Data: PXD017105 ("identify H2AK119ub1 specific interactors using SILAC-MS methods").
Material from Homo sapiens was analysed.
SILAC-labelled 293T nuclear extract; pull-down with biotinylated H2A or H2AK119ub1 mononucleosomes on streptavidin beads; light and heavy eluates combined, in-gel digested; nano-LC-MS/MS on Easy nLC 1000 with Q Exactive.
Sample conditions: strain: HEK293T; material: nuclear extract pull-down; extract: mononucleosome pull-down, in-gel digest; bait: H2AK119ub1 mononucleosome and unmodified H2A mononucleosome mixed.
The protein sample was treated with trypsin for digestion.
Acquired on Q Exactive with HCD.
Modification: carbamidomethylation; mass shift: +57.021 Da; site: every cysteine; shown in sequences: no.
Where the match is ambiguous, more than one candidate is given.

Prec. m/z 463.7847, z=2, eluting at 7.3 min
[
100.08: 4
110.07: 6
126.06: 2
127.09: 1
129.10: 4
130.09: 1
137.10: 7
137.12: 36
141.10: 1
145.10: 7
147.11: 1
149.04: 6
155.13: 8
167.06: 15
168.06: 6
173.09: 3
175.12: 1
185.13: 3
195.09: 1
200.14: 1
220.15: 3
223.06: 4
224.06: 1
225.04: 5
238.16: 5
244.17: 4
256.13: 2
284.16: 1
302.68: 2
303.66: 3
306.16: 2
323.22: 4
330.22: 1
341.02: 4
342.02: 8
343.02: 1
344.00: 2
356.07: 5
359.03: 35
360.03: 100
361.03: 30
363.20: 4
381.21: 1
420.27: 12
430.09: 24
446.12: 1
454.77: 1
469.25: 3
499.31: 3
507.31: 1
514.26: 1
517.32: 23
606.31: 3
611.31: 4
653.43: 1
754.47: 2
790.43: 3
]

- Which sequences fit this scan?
    ATTK(+8)PPPAK(+8) (99%)

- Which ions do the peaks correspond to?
  155.13: y1
323.22: y3
420.27: y4
517.32: y5
653.43: y6
173.09: b2
507.31: b5
302.68: b6++
137.12: y1-H2O
256.13: b3-H2O
145.10: a2

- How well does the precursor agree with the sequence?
  The mass error is -2.1 ppm, as the calculated m/z is 463.7857.

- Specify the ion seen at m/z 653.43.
  What appears at m/z 653.43 is y6, namely the last 6 residues (KPPPAK), charge 1+.

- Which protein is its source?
  Nucleolar and coiled-body phosphoprotein 1 (NOLC1, Q14978), residues 348 to 356.

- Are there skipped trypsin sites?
  Zero.